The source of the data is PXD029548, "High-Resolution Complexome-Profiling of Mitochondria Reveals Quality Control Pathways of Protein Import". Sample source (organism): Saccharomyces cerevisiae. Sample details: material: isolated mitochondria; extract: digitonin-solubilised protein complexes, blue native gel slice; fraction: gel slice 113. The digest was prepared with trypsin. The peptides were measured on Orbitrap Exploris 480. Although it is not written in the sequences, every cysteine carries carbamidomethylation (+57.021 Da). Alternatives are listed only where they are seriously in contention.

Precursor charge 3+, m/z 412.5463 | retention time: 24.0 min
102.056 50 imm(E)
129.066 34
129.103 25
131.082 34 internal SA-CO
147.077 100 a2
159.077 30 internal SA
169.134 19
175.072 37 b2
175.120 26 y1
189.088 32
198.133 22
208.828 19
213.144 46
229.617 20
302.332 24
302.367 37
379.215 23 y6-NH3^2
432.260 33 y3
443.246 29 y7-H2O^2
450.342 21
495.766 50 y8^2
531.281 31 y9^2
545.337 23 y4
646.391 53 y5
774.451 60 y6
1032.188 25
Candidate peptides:
1. SSASEQTLKER | 99%
Monoisotopic mass: 1234.6153 Da | Mass error: +1.4 ppm | Bond coverage: 7 of 10 | Protein: Citrate synthase, mitochondrial (CIT1, P00890) | Residues: 38-48 | Taxon: Saccharomyces cerevisiae | Neutral mass: 1234.617 Da | Termini: one end was not made by the enzyme | Residues whose order the peaks leave open: S4-E5, K9-E10